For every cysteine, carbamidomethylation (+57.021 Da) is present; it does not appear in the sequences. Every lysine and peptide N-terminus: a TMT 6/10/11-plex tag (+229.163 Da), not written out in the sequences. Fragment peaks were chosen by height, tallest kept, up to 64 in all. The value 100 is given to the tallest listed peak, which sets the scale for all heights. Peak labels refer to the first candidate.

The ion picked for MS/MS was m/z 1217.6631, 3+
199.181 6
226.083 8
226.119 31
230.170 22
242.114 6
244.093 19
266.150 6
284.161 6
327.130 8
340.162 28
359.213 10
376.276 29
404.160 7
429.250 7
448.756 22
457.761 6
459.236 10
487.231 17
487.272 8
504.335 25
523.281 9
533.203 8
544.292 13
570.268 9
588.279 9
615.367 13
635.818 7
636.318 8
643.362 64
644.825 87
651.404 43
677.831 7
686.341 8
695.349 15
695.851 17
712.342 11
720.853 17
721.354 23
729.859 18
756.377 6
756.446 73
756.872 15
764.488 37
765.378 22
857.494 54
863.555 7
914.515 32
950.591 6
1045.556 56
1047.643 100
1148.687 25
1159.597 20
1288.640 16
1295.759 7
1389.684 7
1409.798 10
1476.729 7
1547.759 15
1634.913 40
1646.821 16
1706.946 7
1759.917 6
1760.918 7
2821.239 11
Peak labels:
1047.643,y7
756.446,b5
643.362,b4
1045.556,b8
857.494,b6
651.404,y3
1634.913,y12
764.488,y4
914.515,b7
226.119,int(PQ)
376.276,y1
340.162,int(PQN)
504.335,y2
1148.687,y8
230.170,cleaved tag
1159.597,b9
244.093,int(NE)
487.231,int(PQNF)
1288.640,b10
1646.821,b14
1547.759,b13
615.367,a4
544.292,b3
359.213,b1
1409.798,y10
588.279,int(PQNFT)
487.272,b2
226.083,int(NE-H2O)
1389.684,b11
1760.918,b15 13C
1476.729,b12
1295.759,y9
404.160,int(TGMN)
863.555,y5
266.150,int(PSV-H2O)
1759.917,b15
284.161,int(PSV)
950.591,y6
Shortlist:
1. EQGVLTGMNETSAVIIAAPQNFTPSVIFQK isolated at M+2: 0.99
Mods: only the fixed ones
Formula: C158[13C]8H268N38[15N]2O49S
Calculated monoisotopic mass: 3647.9639 Da
Share of listed intensity explained: 71%
Bonds covered: 26 of 29
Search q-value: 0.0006
Taxon: Homo sapiens
Observed mass: 3649.967 Da (M+2 peak)
Order not fixed by the main ion series: I16-A18, P19-Q20

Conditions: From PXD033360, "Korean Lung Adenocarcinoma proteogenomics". The sample under study is from Homo sapiens. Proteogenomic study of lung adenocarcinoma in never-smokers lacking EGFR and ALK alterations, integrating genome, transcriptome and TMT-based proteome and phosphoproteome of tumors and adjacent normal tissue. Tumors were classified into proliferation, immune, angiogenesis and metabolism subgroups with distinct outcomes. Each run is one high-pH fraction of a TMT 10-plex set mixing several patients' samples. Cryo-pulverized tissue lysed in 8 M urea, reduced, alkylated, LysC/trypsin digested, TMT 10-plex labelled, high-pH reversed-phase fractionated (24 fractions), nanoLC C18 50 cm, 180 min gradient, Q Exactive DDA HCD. Sample conditions: material: lung tissue; clinical group: never-smoker lung adenocarcinoma without EGFR or ALK alteration; extract: tryptic peptides, high-pH reversed-phase fraction, global proteome; fraction: 12. Proteins were subjected to digestion with trypsin. Peptides were fragmented with HCD and the spectra were recorded on Q Exactive.